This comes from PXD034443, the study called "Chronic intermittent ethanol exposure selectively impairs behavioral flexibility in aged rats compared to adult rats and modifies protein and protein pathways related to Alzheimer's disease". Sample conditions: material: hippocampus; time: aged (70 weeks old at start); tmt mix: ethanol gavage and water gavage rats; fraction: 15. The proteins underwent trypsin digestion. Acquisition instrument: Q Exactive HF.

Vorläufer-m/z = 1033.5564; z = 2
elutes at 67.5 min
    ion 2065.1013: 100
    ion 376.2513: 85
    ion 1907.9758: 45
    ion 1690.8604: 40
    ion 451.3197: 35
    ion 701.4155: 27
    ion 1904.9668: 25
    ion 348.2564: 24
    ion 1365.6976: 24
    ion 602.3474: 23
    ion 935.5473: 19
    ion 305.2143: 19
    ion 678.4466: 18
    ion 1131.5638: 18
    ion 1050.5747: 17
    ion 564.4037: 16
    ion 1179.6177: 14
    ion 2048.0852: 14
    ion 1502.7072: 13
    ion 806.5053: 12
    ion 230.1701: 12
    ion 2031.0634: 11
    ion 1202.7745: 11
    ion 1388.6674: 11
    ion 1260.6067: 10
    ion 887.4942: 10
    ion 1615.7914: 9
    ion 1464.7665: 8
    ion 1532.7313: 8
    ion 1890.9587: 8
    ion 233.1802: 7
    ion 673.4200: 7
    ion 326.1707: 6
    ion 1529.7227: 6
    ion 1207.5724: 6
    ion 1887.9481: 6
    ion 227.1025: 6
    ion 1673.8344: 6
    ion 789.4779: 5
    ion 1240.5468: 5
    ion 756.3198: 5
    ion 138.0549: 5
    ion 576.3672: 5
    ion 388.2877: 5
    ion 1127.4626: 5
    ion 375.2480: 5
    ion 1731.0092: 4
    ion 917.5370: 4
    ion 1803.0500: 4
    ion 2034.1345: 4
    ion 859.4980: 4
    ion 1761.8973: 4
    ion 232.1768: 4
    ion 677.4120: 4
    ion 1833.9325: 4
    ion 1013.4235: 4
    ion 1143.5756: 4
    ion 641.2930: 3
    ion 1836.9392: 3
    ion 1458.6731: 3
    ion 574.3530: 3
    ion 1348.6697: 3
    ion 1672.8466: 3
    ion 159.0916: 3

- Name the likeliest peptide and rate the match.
  1. (tmtpro)-APEVWEDEQNLK(tmtpro) [99%]

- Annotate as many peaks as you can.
  451.3197 = y1, 564.4037 = y2, 678.4466 = y3, 806.5053 = y4, 935.5473 = y5, 1050.5747 = y6, 1179.6177 = y7, 1365.6976 = y8, 1464.7665 = y9, 1690.8604 = y11, 376.2513 = b1, 602.3474 = b3, 701.4155 = b4, 887.4942 = b5, 1131.5638 = b7, 1260.6067 = b8, 1388.6674 = b9, 1502.7072 = b10, 1615.7914 = b11, 789.4779 = y4-NH3, 917.5370 = y5-H2O, 1348.6697 = y8-NH3, 1672.8466 = y11-H2O, 1673.8344 = y11-NH3, 348.2564 = a1, 574.3530 = a3, 673.4200 = a4, 859.4980 = a5, 227.1025 = internal PE, 326.1707 = internal PEV, 641.2930 = internal PEVWE, 756.3198 = internal PEVWED, 159.0916 = W immonium, 305.2143 = whole tag

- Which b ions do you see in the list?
  b1, b3, b4, b5, b7, b8, b9, b10 and b11.

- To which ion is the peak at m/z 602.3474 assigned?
  The m/z 602.3474 peak is b3, meaning the first 3 residues (APE), charge 1+.

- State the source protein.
  Receptor-type tyrosine-protein phosphatase N2 (Ptprn2, Q63475), residues 466 to 477.

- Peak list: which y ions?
  y1, y2, y3, y4, y5, y6, y7, y8, y9 and y11.